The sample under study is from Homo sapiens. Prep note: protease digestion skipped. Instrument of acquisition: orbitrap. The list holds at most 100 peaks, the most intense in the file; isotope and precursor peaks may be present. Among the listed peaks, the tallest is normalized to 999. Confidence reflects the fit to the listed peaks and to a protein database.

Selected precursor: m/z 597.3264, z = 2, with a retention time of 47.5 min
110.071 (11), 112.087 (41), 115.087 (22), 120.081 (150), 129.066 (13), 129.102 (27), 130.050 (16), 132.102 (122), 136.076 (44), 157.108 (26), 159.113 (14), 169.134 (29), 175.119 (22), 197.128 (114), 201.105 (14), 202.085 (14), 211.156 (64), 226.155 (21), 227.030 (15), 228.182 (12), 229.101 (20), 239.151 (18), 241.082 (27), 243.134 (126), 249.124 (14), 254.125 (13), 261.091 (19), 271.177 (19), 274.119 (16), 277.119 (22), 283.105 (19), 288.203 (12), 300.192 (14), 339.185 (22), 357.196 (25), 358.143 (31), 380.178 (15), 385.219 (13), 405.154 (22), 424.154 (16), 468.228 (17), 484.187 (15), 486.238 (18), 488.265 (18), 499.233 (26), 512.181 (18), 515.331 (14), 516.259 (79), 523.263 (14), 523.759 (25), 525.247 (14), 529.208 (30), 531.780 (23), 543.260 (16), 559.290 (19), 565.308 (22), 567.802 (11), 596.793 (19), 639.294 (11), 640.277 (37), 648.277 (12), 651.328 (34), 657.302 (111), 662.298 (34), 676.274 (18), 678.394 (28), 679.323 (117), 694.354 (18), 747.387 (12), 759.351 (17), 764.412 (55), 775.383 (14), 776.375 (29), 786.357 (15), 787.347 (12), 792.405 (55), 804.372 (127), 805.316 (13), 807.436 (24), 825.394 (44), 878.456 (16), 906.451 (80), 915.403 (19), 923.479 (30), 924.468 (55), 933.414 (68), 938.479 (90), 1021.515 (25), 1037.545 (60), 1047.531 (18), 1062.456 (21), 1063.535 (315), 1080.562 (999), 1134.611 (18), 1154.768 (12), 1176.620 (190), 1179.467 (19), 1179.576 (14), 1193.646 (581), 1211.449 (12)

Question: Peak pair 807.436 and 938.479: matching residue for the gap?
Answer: The spacing comes out at 131.043. That corresponds to methionine (M), residue mass 131.040.

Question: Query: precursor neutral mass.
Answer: 1192.638 Da, the result of (m/z minus 1.00728) times 2.

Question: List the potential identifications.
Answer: RVMEYINRL, firm, 99%

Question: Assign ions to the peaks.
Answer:
immonium R-17	112.087
y1	132.102
immonium Y	136.076
a2	228.182
b2-17	239.151
y2-17	271.177
y2	288.203
y3-17	385.219
a4	488.265
b4-17	499.233
y4	515.331
b4	516.259
b8-17^2+	523.263
b8^2+	531.780
a5	651.328
b5-17	662.298
y5	678.394
b5	679.323
a6	764.412
b6-17	775.383
b6	792.405
y6	807.436
a7	878.456
b7	906.451
y7	938.479
y8	1037.545
precursor	1193.646
Probable second peptide in the scan: KPMEGNFEEI/2 at m/z 597.28, with b2 226.155, b3 357.196, b4 486.238, b5 543.260, b6 657.302, b7 804.372, b8 933.414, b9 1062.456